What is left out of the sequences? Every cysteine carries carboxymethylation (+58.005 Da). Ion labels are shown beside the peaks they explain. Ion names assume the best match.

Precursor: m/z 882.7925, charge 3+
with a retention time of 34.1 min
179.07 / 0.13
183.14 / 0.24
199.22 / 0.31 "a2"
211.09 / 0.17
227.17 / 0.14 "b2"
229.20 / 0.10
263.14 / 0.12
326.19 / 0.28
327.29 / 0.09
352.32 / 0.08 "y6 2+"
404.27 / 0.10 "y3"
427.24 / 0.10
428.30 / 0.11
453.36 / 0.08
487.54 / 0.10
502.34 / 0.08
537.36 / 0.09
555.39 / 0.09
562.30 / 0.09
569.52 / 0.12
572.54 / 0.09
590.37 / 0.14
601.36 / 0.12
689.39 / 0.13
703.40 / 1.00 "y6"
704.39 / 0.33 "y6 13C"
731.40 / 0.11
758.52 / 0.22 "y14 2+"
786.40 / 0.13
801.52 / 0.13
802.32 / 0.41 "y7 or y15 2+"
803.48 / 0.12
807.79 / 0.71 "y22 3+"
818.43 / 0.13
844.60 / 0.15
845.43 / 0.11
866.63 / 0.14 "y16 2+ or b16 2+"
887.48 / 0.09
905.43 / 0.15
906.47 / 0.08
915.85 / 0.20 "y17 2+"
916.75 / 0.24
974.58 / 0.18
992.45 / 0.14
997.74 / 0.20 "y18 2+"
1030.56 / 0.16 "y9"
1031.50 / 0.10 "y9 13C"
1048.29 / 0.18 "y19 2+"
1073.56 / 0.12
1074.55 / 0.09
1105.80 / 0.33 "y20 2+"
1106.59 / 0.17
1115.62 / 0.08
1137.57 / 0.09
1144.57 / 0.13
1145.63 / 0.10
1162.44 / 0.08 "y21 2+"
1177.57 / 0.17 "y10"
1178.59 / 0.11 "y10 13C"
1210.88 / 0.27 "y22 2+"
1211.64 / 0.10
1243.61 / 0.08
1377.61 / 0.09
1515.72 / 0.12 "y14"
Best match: LLPLDTYVESPAAVM(+15.99)DLVPSDKEK, probability 99%
Modified residues: oxidation on M15; Molecular formula: C118H192N26O40S; Calculated monoisotopic mass: 2645.3510 Da; Protein match: Fucose mutarotase (Fuom, Q8R2K1); Protein's organism: Mus musculus; Measured neutral mass: 2645.356 Da

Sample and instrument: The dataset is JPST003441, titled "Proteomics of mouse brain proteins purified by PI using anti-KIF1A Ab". Sample origin: Mus musculus. The digest was prepared with trypsin. Instrument = Orbitrap Fusion Lumos; fragmentation = HCD. Low-resolution MS/MS; allow 0.5 m/z on fragment masses.